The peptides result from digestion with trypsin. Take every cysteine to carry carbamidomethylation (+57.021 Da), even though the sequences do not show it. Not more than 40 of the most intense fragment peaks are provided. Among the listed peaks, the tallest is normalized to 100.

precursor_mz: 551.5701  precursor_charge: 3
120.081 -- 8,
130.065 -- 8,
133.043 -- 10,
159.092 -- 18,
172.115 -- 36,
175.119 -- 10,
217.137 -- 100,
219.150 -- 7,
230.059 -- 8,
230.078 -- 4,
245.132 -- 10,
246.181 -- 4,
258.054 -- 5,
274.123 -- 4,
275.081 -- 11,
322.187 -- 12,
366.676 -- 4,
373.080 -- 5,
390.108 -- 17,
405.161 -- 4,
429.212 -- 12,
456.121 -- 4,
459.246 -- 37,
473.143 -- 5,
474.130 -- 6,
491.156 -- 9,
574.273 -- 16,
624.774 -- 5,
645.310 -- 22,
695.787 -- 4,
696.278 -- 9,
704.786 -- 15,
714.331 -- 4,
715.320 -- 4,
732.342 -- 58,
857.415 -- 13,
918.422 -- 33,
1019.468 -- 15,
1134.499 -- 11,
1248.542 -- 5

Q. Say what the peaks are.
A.
- F immonium, 120.08
- C(cam) immonium, 133.04
- W immonium, 159.09
- y1+, 175.12
- a2+, 217.14
- int. ND, 230.08
- b2+, 245.13
- int. IC, 274.12
- int. CN, 275.08
- y2+, 322.19
- y6++, 366.68
- int. CND, 390.11
- b3+, 405.16
- y3+, 459.25
- int. CNDT, 491.16
- y4+, 574.27
- y10++, 624.77
- y5+, 645.31
- y11-H2O++, 695.79
- y11-NH3++, 696.28
- y11++, 704.79
- y6-H2O+, 714.33
- y6-NH3+, 715.32
- y6+, 732.34
- y7+, 918.42
- y8+, 1019.47
- y9+, 1134.50
- y10+, 1248.54

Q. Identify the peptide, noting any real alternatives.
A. MICNDTWSADHFR - 0.99